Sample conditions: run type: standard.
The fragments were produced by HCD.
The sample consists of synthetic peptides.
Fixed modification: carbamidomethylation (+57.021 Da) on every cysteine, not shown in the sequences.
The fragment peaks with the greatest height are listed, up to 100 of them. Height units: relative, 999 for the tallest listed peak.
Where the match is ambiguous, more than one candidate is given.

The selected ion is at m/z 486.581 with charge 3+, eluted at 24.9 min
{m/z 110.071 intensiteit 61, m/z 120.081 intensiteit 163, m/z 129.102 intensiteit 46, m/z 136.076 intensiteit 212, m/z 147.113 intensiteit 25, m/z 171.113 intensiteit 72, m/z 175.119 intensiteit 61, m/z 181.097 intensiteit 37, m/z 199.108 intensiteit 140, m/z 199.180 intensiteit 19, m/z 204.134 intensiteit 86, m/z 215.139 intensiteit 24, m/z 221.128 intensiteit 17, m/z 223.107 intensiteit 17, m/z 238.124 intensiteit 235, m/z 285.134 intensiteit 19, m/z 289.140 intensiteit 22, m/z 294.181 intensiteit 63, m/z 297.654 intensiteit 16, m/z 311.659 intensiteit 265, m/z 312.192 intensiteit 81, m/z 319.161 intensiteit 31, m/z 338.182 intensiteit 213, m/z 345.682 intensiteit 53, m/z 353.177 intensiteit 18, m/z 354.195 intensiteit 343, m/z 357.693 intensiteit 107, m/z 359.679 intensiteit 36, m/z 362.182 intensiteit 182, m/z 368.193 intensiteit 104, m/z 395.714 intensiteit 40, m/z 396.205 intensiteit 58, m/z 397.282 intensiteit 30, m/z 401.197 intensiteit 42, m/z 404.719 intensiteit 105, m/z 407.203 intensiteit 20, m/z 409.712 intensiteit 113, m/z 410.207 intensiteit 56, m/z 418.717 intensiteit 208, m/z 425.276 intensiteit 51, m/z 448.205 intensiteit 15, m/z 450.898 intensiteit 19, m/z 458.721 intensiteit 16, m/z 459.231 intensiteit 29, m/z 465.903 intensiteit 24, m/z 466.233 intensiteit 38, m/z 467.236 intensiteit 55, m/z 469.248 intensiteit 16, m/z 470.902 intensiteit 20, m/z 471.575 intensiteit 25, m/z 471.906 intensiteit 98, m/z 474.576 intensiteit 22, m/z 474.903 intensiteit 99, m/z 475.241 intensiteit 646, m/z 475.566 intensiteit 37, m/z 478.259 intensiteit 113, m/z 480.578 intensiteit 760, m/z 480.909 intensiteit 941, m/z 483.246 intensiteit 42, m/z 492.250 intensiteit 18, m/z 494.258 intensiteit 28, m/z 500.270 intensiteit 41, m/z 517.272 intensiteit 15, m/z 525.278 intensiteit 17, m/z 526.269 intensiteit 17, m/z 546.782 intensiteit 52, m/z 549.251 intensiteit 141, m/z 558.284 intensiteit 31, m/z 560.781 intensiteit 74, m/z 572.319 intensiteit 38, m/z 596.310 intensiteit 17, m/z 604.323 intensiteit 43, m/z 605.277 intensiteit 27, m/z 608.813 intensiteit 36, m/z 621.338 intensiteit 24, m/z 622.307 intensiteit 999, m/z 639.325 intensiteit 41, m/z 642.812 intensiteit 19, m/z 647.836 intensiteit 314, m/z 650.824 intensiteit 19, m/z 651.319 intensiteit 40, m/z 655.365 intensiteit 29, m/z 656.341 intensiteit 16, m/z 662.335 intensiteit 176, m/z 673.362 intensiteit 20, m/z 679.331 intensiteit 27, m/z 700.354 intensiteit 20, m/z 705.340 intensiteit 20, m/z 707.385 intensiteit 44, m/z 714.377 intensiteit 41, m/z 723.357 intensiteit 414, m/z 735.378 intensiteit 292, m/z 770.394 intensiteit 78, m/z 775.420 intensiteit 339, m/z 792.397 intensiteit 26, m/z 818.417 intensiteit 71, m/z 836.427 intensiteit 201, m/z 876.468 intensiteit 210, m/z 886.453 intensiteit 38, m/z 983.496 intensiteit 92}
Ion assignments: 175.119 is y_1 +R | 338.182 is y_2 +Y | 475.241 is y_3 +H | 238.124 is y_3++ | 311.659 is y_4++ +F | 723.357 is y_5 +T | 362.182 is y_5++ | 526.269 is y_8++ +TNL | 604.323 is y_9++ +R | 647.836 is y_10++ +S | 407.203 is b_3 +YSR | 735.378 is b_6 +TNL | 368.193 is b_6++ | 836.427 is b_7 +T | 418.717 is b_7++ | 983.496 is b_8 +F | 492.250 is b_8++ | 560.781 is b_9++ +H | 705.340 is y_5-H2O | 353.177 is y_5-H2O++ | 467.236 is y_7-NH3++ | 639.325 is y_10-NH3++ | 359.679 is b_6-NH3++ | 818.417 is b_7-H2O | 409.712 is b_7-H2O++ | 410.207 is b_7-NH3++ | 483.246 is b_8-H2O++ | 223.107 is a_2 | 707.385 is a_6 | 480.578 is parent-H2O+++ | 480.909 is parent-NH3+++ | 215.139 is internal-LT | 285.134 is internal-FH | 459.231 is internal-SRTN | 110.071 is Imm-H | 120.081 is Imm-F | 136.076 is Imm-Y
Candidate: YSRTNLTFHYR - firm
Mods: none
Calculated mass: 1456.7211 Da
Intensity explained: 57%
Cleavages seen: 8 of 10